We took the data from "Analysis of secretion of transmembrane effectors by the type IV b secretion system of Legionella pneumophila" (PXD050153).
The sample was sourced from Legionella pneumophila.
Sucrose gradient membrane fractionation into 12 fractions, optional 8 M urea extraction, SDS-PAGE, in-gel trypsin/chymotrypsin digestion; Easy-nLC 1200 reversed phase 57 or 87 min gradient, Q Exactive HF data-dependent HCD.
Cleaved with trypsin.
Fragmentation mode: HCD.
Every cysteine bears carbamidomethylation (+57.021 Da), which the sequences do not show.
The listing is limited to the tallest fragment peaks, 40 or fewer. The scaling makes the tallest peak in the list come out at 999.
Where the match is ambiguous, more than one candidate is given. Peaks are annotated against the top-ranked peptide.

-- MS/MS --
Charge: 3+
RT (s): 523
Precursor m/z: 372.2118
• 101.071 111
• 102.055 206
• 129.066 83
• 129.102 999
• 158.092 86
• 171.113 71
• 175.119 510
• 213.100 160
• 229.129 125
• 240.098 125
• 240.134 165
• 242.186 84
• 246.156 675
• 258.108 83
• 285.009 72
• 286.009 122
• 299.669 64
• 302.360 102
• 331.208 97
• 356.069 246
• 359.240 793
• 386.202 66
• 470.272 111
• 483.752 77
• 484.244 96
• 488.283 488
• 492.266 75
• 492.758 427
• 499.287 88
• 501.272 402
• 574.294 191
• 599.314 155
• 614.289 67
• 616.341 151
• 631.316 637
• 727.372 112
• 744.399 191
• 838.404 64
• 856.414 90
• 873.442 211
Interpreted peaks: 101.071 [imm(Q)] | 102.055 [imm(E)] | 158.092 [y_1-NH3] | 175.119 [y_1] | 229.129 [y_2-NH3] | 240.098 [int(EQ-H2O)] | 242.186 [b_2] | 246.156 [y_2] | 258.108 [int(EQ)] | 299.669 [y_5-H2O++] | 359.240 [y_3] | 386.202 [int(KEQ)] | 470.272 [y_4-H2O] | 488.283 [y_4] | 492.266 [y_8-H2O++] | 492.758 [y_8-NH3++] | 499.287 [b_4] | 501.272 [y_8++] | 599.314 [y_5-NH3] | 616.341 [y_5] | 727.372 [y_6-NH3] | 744.399 [y_6] | 856.414 [y_7-NH3] | 873.442 [y_7]
Sequence: IKEQQEIAR
Chance of being right: 0.99
Mods: none
Elemental formula: C47H83N15O16
Error: -0.6 ppm
Matched intensity: 63%
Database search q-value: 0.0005
Neutral mass: 1113.614 Da
Order taken from the database: none